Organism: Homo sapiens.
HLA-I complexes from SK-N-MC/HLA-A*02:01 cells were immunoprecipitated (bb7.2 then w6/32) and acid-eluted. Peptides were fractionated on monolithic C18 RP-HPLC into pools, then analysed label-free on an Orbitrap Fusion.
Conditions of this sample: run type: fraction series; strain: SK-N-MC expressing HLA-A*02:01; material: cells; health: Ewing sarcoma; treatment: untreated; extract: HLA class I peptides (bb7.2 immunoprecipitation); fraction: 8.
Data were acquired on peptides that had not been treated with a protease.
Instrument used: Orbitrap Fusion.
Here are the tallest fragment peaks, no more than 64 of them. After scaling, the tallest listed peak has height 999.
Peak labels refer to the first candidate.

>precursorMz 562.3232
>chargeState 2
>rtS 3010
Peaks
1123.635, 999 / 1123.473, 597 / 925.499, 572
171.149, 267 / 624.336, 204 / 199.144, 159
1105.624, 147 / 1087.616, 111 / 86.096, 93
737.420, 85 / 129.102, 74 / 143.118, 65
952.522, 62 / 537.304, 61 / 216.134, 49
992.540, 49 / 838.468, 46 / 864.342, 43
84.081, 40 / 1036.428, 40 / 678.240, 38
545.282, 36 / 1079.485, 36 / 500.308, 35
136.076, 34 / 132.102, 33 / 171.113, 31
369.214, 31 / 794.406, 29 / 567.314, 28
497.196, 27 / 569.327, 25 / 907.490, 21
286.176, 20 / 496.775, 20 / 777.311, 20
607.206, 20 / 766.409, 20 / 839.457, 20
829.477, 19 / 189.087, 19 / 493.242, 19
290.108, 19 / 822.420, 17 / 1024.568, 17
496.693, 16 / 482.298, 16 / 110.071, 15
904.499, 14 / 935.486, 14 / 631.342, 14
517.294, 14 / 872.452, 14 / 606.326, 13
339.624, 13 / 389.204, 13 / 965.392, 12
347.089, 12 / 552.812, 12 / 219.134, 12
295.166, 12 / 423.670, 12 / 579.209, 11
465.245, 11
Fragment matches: 1123.635 parent; 925.499 y9; 171.149 a2; 624.336 y6; 199.144 b2; 86.096 imm L/I; 737.420 y7; 537.304 y5; 992.540 b10; 838.468 y8; 84.081 imm K-NH3; 500.308 b5; 136.076 imm Y; 132.102 y1; 369.214 y7^2+; 569.327 b6-H2O; 907.490 y9-H2O; 286.176 b3; 496.775 b10^2+; 829.477 b9; 1024.568 y10; 482.298 b5-H2O; 606.326 y6-H2O; 389.204 int. STIS; 295.166 y2
Suggested sequence: VVSTISKGGYL
Estimated confidence: confident, 99%
Other possibilities: none in contention
Chemical formula: C51H86N12O16
Matched intensity: 62%
Observed mass: 1122.632 Da
Order not shown by the fragments: K7-G9